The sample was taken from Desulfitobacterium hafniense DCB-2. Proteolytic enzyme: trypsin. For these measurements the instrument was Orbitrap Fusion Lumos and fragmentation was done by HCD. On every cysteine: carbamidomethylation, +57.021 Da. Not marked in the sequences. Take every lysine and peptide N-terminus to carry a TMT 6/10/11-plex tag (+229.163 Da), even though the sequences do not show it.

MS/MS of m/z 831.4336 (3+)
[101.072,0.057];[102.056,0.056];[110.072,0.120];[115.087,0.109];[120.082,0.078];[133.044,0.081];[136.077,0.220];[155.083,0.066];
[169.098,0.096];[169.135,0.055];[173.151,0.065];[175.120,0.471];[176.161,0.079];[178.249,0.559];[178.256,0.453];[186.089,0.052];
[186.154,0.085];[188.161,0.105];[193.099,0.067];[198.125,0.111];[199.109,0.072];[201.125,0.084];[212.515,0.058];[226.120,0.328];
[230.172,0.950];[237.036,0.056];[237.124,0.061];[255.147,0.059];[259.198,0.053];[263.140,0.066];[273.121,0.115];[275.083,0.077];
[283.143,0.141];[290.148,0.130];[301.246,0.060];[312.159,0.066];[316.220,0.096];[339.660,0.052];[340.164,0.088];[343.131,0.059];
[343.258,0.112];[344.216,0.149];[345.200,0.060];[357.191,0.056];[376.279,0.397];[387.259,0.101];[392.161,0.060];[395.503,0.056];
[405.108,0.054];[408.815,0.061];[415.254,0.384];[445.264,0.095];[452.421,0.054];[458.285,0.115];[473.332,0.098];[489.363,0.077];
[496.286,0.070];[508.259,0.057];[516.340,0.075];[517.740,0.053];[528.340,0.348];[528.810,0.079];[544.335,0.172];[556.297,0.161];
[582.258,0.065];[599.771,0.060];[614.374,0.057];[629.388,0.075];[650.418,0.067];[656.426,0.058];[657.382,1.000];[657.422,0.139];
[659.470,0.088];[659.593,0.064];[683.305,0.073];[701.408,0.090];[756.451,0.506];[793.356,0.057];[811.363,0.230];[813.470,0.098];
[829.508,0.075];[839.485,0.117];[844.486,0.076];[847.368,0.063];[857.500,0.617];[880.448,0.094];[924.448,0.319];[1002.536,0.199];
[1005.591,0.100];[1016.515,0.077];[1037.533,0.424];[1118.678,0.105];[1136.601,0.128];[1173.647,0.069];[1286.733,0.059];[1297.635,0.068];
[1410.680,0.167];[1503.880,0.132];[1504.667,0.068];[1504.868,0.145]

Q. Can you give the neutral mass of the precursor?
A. That works out to 2491.279 Da: (m/z − 1.00728) × 3.

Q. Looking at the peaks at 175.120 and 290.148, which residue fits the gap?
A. The peaks are 115.028 apart, matching aspartate (D) with residue mass 115.027.

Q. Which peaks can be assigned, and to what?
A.
175.12: y1
290.15: y2
582.26: y4
683.31: y5
811.36: y6
924.45: y7
1037.53: y8
1136.60: y9
1410.68: y12
344.22: b1
415.25: b2
528.34: b3
657.38: b4
756.45: b5
857.50: b6
273.12: y2-NH3
793.36: y6-H2O
839.49: b6-H2O
316.22: a1
387.26: a2
629.39: a4
829.51: a6
275.08: int. GGC
283.14: int. PQG
340.16: int. PQGG
101.07: imm Q
102.06: imm E
133.04: imm C(cam)
136.08: imm Y
230.17: tag ion

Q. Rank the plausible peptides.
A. NALEVTPQGGCVIIQTYEDR, 0.99